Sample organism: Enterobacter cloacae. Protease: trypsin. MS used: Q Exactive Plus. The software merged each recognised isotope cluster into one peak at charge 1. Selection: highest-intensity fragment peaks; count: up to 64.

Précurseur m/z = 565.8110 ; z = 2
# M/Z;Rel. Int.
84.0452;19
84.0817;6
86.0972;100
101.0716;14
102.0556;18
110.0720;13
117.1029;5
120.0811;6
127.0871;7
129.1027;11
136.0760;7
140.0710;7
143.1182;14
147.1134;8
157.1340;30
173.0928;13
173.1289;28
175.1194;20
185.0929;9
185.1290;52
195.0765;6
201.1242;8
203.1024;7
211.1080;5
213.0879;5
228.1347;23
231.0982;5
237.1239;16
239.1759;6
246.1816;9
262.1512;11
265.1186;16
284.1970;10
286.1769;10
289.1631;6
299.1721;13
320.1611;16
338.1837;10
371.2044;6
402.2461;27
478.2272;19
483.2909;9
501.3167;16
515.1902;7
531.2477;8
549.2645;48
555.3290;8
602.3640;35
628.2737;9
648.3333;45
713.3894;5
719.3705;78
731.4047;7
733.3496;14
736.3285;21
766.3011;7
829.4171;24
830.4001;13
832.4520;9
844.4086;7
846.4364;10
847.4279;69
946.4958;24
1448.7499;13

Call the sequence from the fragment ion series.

Precursor (2+) at m/z 565.8110: neutral mass 1129.607 Da.

We read the y series from the C-terminus, starting from water plus a proton (19.018):
y1 175.1194: +156.1016 = R
y2 262.1512: +87.0318 = S
y4 478.2272: +216.0760 = a gap that could be D + T, or E + S
y5 549.2645: +71.0373 = A
y6 648.3333: +99.0688 = V
y7 719.3705: +71.0372 = A
y8 847.4279: +128.0574 = Q
y9 946.4958: +99.0679 = V
From the final y ion to the full peptide (MH+): 184.12 = a gap that could be A + L/I

b ions in order from the N-terminus, measured from a proton (1.007):
b2 185.1290: +184.1217 = a gap that could be A + L/I
b3 284.1970: +99.0680 = V
b5 483.2909: +199.0939 = a gap that could be A + Q

The steps fix [gap 184.1217]VQAVA[gap 216.0760]SR, where a mass stands for residues that they leave open.

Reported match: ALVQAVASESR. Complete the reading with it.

184.1217: AL, 184.121 by calculation
216.0760: SE, 216.075 by calculation
Total: 1129.609 Da calculated, 1129.607 Da from the precursor.

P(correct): 99%
Peak annotations: immonium L/I at 86.0972, y7 at 719.3705, y8 at 847.4279, b2 at 185.1290, y5 at 549.2645, y6 at 648.3333, a2 at 157.1340, y9 at 946.4958, y8-H2O at 829.4171, VQ internal at 228.1347, y1 at 175.1194, immonium E-H2O at 84.0452, y4 at 478.2272, immonium E at 102.0556, immonium Q at 101.0716, VQA internal at 299.1721, y8-NH3 at 830.4001, y2 at 262.1512, b3 at 284.1970, b5 at 483.2909